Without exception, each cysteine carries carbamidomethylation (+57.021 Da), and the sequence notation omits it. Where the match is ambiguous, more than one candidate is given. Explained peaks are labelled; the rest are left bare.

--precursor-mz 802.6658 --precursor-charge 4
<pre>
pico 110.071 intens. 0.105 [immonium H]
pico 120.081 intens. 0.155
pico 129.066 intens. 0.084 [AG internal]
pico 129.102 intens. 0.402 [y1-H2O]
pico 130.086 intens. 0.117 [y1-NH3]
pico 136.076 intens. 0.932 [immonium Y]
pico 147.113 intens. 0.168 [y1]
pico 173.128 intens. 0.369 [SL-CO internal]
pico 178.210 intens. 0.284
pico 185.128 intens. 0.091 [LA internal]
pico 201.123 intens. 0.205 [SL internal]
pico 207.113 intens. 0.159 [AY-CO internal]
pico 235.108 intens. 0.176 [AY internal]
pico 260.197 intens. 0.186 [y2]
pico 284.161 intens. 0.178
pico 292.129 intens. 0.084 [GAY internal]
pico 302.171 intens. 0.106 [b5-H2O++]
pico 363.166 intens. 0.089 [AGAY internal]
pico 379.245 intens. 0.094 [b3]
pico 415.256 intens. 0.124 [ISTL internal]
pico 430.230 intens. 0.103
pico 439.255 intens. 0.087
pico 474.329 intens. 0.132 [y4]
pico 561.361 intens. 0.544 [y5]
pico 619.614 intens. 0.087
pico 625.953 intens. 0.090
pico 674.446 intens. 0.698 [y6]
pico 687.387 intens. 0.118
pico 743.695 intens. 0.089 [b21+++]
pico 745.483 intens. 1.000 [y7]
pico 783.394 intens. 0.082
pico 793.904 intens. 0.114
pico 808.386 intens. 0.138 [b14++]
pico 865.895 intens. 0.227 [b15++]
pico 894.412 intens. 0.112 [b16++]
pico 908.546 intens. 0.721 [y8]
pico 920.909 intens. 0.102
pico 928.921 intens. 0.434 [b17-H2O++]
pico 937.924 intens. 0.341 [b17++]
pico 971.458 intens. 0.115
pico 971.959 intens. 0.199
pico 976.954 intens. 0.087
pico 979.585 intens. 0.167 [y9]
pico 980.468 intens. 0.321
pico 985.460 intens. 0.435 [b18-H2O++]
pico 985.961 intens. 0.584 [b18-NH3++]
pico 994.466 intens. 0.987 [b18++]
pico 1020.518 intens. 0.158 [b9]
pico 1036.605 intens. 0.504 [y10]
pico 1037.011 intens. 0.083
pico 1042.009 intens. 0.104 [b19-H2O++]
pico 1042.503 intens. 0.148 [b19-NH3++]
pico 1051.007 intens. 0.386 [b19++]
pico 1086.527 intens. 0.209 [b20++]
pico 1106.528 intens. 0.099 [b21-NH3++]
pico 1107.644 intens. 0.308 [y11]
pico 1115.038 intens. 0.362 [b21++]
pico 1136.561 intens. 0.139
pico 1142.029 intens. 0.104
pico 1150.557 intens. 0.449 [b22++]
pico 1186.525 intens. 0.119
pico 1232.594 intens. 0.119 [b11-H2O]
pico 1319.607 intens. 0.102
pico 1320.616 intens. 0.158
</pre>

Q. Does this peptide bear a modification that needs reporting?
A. Yes. To be listed: deamidation on N15.

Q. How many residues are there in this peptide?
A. Residue count: 30.

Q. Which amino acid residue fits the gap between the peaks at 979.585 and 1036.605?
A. The residue mass of glycine (G) is 57.021, which matches the gap of 57.020.

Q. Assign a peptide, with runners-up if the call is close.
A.
- KIHQNNGLDTENNHN(+0.98)GSLLAGAYAISTLIK, 85%
- KIHQNNGLDTEN(+0.98)NHNGSLLAGAYAISTLIK, 5%

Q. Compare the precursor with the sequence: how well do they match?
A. Theory gives m/z 802.6653; the error is then +0.7 ppm.

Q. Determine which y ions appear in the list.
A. y1, y2, y4, y5, y6, y7, y8, y9, y10 and y11.

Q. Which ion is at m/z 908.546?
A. m/z 908.546 = y8; the last 8 residues (YAISTLIK), charge 1+.

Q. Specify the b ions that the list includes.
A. b3, b9, b14, b15, b16, b17, b18, b19, b20, b21 and b22.